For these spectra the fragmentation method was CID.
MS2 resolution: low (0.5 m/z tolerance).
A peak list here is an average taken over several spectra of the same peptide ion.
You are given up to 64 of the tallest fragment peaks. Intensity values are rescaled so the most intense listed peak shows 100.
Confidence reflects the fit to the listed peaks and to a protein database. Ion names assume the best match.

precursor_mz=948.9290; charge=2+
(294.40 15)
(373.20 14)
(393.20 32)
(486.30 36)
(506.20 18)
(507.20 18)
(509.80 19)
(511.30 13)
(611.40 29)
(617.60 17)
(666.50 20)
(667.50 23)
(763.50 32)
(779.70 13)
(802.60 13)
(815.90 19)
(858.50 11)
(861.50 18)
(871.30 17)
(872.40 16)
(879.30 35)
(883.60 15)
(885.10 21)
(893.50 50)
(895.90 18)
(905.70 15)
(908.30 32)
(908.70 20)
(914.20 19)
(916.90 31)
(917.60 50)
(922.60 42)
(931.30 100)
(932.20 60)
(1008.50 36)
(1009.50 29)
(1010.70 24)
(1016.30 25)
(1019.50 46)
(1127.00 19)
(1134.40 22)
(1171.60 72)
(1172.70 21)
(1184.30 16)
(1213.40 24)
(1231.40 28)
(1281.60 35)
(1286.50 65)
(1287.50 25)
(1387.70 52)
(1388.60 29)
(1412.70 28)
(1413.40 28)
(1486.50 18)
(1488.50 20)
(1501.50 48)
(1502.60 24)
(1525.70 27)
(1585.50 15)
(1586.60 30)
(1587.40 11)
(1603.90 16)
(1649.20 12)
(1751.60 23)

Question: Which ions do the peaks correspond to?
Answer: 294.40 [y2], 393.20 [y3], 506.20 [y4], 611.40 [b5], 666.50 [y5], 871.30 [b7-H2O], 893.50 [y7], 1008.50 [y8], 1171.60 [y9], 1172.70 [y9 M+1], 1213.40 [b10-H2O], 1231.40 [b10], 1286.50 [y10], 1287.50 [y10 M+1], 1387.70 [y11], 1388.60 [y11 M+1], 1486.50 [b12-H2O], 1501.50 [y12], 1502.60 [y12 M+1], 1585.50 [b13-H2O], 1586.60 [b13-NH3], 1587.40 [b13-NH3 M+1], 1603.90 [b13]

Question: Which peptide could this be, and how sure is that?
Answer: M(ox)TFNTDYDNLC(cam)IVFK - 99%

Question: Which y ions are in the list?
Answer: y2, y3, y4, y5, y7, y8, y9, y10, y11 and y12.